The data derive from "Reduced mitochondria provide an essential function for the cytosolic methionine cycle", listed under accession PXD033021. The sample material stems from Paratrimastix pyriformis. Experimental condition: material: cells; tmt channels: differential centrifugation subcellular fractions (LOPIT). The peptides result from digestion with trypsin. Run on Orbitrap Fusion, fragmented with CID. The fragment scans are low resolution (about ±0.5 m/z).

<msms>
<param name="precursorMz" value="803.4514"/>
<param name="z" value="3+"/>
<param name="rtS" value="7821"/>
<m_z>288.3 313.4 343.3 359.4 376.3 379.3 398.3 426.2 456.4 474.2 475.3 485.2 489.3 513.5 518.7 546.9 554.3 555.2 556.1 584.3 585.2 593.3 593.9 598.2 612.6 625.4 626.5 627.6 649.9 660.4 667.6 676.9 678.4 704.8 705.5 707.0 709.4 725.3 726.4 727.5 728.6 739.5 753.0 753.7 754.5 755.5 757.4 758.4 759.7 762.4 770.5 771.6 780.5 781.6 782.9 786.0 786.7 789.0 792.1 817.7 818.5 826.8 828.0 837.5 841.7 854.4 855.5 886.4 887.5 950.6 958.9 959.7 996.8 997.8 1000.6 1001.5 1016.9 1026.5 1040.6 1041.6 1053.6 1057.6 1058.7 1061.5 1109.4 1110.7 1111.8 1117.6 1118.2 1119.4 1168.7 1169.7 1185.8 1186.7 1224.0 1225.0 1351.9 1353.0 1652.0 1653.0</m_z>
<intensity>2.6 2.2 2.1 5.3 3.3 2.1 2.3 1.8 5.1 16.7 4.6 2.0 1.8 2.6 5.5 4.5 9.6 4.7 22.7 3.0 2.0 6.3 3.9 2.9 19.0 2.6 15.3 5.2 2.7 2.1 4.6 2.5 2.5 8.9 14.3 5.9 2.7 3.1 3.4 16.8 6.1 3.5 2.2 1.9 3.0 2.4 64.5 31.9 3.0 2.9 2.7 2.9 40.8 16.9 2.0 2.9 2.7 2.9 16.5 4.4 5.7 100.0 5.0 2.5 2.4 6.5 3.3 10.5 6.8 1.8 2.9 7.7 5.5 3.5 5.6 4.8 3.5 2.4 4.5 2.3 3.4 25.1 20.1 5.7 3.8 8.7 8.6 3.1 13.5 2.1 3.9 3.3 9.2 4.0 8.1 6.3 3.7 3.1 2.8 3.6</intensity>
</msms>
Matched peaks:
mz,ion
288.3,y2
343.3,b1
359.4,y3
474.2,y4
475.3,y4 iso1
513.5,b3
556.1,b10 2+
593.3,y11 2+
612.6,b11 2+
626.5,b4
627.6,b4 iso1
649.9,y12 2+
660.4,y6
678.4,y13 2+
704.8,b13 2+
707.0,y14 2+
727.5,b5
728.6,b5 iso1
739.5,y7-H2O
757.4,y7 or y15 2+
780.5,b6-H2O
781.6,b6-H2O iso1
826.8,b15 2+
886.4,y8
887.5,y8 iso1
996.8,b8
997.8,b8 iso1
1000.6,y9
1053.6,b9
1057.6,y10
1058.7,y10 iso1
1110.7,b10
1185.8,y11
1186.7,y11 iso1
1224.0,b11
1225.0,b11 iso1
1351.9,b12
1353.0,b12 iso1
1652.0,b15
1653.0,b15 iso1
Top candidate: (tmt)-LLGITAPTGGLQGNEPSVDAIR
Chance of being right: 99%
PTMs: a TMT 6/10/11-plex tag on the N-terminus | Elemental formula: C102[13C]4H179N28[15N]O34 | Calculated monoisotopic mass: 2407.3274 Da | Precursor error: +2.1 ppm | Intensity explained: 65% | Source protein: 18S rRNA biogenesis protein (PAPYR_6717, A0ABQ8UEM5) | Protein's organism: Paratrimastix pyriformis | Order not shown by the fragments: L2-G3, A6-T8, S17-V18, I21-R22